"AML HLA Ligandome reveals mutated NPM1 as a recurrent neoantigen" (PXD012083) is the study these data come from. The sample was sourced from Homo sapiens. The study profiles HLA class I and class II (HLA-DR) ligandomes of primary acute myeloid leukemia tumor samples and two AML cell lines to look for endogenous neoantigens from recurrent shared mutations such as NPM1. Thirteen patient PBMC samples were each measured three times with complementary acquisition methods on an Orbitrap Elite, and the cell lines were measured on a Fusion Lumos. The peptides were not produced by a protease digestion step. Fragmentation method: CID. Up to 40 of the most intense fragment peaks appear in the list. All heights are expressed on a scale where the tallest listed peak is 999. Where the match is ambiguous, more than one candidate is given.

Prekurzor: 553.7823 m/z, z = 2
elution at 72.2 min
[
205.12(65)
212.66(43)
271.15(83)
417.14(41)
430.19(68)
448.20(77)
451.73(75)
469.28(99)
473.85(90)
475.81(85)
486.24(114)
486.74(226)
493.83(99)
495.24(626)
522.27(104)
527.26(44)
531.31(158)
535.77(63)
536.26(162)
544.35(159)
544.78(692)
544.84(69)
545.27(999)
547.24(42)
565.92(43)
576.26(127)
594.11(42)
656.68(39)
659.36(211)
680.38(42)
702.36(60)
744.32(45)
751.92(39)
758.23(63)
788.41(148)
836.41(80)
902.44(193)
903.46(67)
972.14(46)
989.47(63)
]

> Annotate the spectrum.
205.12 y2 +SV | 448.20 y4 +EN | 576.26 y5 +Q | 836.41 y7 +LF | 271.15 b2 +NR | 531.31 b4 +LF | 659.36 b5 +Q | 788.41 b6 +E | 902.44 b7 +N | 451.73 b7(2+) | 989.47 b8 +S | 495.24 b8(2+) | 430.19 y4-H2O | 486.24 b8-H2O(2+) | 486.74 b8-NH3(2+) | 544.78 p-H2O(2+) | 545.27 p-NH3(2+)

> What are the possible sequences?
NRLFQENSV
Reliability: 99%
Runners-up: none close

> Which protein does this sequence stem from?
Renin receptor (ATP6AP2, O75787), residues 156 to 164.

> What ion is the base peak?
That peak, m/z 545.27, is p-NH3(2+): the whole peptide after loss of ammonia.